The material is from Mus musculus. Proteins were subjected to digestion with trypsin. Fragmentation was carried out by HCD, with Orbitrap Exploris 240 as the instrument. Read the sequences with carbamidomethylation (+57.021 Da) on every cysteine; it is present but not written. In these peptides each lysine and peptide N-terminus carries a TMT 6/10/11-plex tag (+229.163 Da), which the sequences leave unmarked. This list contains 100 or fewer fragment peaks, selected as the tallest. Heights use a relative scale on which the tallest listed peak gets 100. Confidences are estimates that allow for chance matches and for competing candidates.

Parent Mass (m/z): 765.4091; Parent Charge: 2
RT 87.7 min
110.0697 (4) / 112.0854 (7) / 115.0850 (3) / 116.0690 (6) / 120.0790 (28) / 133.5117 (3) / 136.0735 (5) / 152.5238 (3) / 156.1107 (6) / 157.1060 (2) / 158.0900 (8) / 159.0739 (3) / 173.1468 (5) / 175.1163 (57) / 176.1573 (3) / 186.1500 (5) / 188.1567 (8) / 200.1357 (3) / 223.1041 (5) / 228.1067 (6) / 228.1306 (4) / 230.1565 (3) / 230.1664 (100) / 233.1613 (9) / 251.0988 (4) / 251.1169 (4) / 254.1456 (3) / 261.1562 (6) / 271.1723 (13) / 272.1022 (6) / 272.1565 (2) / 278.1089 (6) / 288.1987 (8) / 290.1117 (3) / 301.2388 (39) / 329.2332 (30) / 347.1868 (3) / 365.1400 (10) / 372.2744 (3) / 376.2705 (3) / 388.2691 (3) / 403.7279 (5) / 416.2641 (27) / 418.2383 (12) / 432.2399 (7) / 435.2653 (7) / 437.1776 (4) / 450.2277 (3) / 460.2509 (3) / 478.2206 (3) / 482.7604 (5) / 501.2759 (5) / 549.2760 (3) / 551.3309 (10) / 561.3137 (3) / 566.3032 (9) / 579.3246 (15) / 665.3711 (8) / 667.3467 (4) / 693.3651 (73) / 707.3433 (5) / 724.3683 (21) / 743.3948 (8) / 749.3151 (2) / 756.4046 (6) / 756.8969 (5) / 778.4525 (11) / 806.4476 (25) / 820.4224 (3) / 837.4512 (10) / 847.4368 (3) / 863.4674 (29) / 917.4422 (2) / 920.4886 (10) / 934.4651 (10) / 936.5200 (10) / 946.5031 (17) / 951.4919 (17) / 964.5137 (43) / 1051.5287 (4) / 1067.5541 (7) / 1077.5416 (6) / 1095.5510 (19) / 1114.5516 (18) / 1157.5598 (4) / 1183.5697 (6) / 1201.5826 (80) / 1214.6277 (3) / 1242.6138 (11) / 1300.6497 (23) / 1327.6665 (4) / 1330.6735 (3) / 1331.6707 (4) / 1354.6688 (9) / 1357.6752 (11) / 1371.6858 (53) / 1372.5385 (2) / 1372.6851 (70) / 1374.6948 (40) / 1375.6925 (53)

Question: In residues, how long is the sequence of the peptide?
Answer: 11 amino acid residues.

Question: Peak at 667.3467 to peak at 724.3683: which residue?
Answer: The observed gap, 57.0216, agrees with the residue mass of glycine (G), 57.0215.

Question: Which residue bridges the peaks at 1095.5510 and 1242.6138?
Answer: The observed gap, 147.0628, agrees with the residue mass of phenylalanine (F), 147.0684.

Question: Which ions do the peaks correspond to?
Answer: y1 (175.12); y2 (288.20); y3 (435.27); y4 (566.30); y5 (667.35); y6 (724.37); y7 (837.45); y8 (951.49); y9 (1114.55); y10 (1201.58); b1 (329.23); b2 (416.26); b3 (579.32); b4 (693.37); b5 (806.45); b6 (863.47); b7 (964.51); b8 (1095.55); b9 (1242.61); y1-H2O (157.11); y1-NH3 (158.09); y2-NH3 (271.17); y3-NH3 (418.24); y4-NH3 (549.28); y6-NH3 (707.34); y7-NH3 (820.42); y8-NH3 (934.47); y10-H2O (1183.57); b3-H2O (561.31); b7-H2O (946.50); b8-H2O (1077.54); a1 (301.24); a2 (388.27); a3 (551.33); a4 (665.37); a5 (778.45); a7 (936.52); a8 (1067.55); a9 (1214.63); precursor-H2O^2+ (756.40); precursor-NH3^2+ (756.90); int GT (159.07); int NI-CO (200.14); int SY-CO (223.10); int NI (228.13); int FL-CO (233.16); int SY (251.10); int IGT-H2O (254.15); int FL (261.16); int GTM-H2O (272.10); int IGT (272.16); int YN (278.11); int GTM (290.11); int SYN (365.14); int GTMF (437.18); int SYNI (478.22); R-NH3 immonium (112.09); F immonium (120.08); Y immonium (136.07); tag ion (230.17)

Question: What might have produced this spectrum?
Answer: VSYNIGTMFLR
Estimated confidence: confident, 99%

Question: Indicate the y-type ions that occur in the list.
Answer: y1, y2, y3, y4, y5, y6, y7, y8, y9 and y10.